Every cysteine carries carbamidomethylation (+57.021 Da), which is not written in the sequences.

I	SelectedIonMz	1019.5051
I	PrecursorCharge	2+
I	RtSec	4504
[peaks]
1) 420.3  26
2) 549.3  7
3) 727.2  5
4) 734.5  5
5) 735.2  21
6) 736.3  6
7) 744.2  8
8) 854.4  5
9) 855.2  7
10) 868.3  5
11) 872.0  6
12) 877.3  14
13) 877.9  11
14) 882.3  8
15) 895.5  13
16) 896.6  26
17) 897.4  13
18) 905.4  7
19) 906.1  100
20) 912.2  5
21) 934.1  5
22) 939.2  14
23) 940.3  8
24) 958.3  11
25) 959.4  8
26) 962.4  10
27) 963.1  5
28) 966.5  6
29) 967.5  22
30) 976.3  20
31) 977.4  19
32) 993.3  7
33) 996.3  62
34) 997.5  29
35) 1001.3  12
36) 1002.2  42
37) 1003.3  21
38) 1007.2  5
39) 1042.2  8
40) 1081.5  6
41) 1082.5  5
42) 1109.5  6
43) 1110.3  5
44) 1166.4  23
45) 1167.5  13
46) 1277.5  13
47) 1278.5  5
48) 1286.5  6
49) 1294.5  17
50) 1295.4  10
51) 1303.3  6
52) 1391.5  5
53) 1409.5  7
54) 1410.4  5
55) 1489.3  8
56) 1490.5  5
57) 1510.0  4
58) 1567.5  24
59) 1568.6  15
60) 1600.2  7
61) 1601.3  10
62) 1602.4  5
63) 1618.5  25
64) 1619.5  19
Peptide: NIGWGTDQGIGGFGEEPGIK(+6.02)
Posterior probability: 0.99
Modified residues: a heavy SILAC label on K20
Cleavages seen: 14 of 19
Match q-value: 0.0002
Protein's organism: Mus musculus
Measured neutral mass: 2036.996 Da
Residues the ladder does not order: G5-T6, G14-E15, P17-K20
Labelled peaks:
y4 420.3
y5 549.3
b7-NH3 727.2
y7 735.2
y7 M+1 736.3
b7 744.2
b8-NH3 855.2
y17-H2O²⁺ 868.3
y17²⁺ 877.3
y8 882.3
y18²⁺ 906.1
b9-NH3 912.2
y9 939.2
y9 M+1 940.3
y19²⁺ 962.4
y10 996.3
y10 M+1 997.5
b10 1042.2
y11 1109.5
y11 M+1 1110.3
y12 1166.4
y12 M+1 1167.5
y13-NH3 1277.5
y13-NH3 M+1 1278.5
b13-NH3 1286.5
y13 1294.5
y13 M+1 1295.4
b13 1303.3
y14-H2O 1391.5
y14 1409.5
y14 M+1 1410.4
b15 1489.3
b15 M+1 1490.5
y16 1567.5
y16 M+1 1568.6
b16 1618.5
b16 M+1 1619.5

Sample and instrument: Source species: Mus musculus. Experimental condition: strain: TtT/GF; material: cultured cells; silac mix: vehicle (light) and TGFβ (heavy); fraction: fraction 2. The digesting enzyme was trypsin. Instrument used: LTQ Orbitrap. Fragments were measured at unit resolution, so match them within 0.5 m/z.